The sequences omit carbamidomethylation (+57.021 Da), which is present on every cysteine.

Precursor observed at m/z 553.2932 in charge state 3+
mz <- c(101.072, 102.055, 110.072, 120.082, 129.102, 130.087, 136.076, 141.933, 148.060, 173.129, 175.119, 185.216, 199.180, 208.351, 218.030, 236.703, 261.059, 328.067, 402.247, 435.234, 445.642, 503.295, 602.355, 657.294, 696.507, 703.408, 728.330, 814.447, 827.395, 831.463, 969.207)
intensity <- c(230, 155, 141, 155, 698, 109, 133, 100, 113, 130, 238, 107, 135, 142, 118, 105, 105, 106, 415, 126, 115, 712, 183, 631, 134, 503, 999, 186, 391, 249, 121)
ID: ERAGGADAVQTVTGGLR (confident)
PTMs: none | Molecular formula: C67H116N24O25 | Calculated monoisotopic mass: 1656.8543 Da | Precursor error: +2.1 ppm | Bonds covered: 8 of 16 | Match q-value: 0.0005 | From protein: EH domain-containing protein 4 (EHD4, Q9H223) | Residues: 13-29
Peaks accounted for: 175.119 [y1], 402.247 [y4], 503.295 [y5], 602.355 [y6], 703.408 [y7], 831.463 [y8], 657.294 [b7], 728.330 [b8], 827.395 [b9], 814.447 [y8-NH3], 102.055 [a1], 101.072 [imm Q]

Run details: organism=Homo sapiens. The sample: run type: fraction series; material: kidney cortex biopsy, pooled; fraction: gel slice 12. Peptides were generated by digestion with trypsin. MS instrument: Q Exactive HF.